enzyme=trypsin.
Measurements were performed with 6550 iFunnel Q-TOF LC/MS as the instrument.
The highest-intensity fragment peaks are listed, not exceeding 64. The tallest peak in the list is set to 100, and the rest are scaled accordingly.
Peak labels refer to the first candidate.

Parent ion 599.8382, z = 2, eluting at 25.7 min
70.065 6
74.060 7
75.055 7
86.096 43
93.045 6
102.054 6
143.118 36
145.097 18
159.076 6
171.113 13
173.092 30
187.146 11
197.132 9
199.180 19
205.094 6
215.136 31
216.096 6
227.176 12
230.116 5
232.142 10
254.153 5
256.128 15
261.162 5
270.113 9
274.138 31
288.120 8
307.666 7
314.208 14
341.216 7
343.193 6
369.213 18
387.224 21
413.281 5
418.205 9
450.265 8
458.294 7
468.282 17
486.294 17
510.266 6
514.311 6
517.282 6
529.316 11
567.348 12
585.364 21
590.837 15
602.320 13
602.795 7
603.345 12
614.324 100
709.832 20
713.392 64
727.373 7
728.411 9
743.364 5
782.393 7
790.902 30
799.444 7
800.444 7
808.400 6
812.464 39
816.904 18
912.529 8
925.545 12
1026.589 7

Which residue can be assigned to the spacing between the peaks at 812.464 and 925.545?
Gap: 113.081 | Match: leucine or isoleucine (L/I) | Residue mass: 113.084

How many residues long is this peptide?
Its length is 12 residues.

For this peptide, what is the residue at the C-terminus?
The residue is arginine (R).

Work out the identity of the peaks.
614.324 is y6, 713.392 is y7, 86.096 is L/I immonium, 812.464 is y8, 274.138 is b3, 173.092 is b2, 585.364 is b6, 387.224 is b4, 369.213 is b4-H2O, 145.097 is a2, 486.294 is b5, 468.282 is b5-H2O, 256.128 is b3-H2O, 590.837 is parent-H2O^2, 314.208 is internal TLV, 925.545 is y9, 567.348 is b6-H2O, 232.142 is y2, 418.205 is y4, 307.666 is y6^2, 1026.589 is y10, 74.060 is a1, 458.294 is a5, 517.282 is y5, 102.054 is E immonium, 70.065 is P immonium

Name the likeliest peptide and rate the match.
TATLVVPVGEGR 99%

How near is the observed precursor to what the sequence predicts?
The m/z calculates to 599.8431, so the error is -8.2 ppm.